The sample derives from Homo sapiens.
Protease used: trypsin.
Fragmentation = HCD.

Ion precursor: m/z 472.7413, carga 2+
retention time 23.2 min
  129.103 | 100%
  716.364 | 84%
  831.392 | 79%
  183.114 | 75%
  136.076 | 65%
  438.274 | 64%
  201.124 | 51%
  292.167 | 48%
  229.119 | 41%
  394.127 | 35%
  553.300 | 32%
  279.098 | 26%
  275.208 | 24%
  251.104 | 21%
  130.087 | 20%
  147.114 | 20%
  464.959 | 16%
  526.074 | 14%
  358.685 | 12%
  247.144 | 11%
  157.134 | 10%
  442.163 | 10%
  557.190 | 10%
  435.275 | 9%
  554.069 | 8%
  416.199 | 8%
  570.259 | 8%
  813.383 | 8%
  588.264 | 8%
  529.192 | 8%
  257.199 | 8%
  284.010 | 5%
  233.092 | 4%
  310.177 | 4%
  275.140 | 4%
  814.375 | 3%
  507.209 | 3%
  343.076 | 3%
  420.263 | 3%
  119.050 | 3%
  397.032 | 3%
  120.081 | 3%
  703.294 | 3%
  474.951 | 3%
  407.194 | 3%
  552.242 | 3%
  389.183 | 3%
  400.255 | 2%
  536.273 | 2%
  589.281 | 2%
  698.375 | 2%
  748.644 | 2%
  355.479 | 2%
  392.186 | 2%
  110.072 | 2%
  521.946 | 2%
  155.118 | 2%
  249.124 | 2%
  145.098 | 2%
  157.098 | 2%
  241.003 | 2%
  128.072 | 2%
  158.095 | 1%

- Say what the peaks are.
  129.103 [y1-H2O] | 716.364 [y5] | 831.392 [y6] | 136.076 [immonium Y] | 438.274 [y3] | 201.124 [a2] | 292.167 [internal YK] | 229.119 [b2] | 394.127 [internal DYD] | 553.300 [y4] | 279.098 [internal DY] | 275.208 [y2] | 251.104 [internal DY-CO] | 130.087 [y1-NH3] | 147.114 [y1] | 358.685 [y5++] | 442.163 [internal YDY] | 557.190 [internal DYDY] | 416.199 [y6++] | 570.259 [internal YDYK] | 813.383 [y6-H2O] | 257.199 [y2-H2O] | 507.209 [b4] | 420.263 [y3-H2O] | 407.194 [y6-H2O++] | 536.273 [y4-NH3] | 392.186 [b3]

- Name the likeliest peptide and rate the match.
  LDYDYKK
Assignment confidence: near certain, 99%
Lower-ranked matches: none in contention

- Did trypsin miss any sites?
  After K6; 1 in total.

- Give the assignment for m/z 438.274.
  Peak m/z 438.274 -> y3: the last 3 residues (YKK), charge 1+.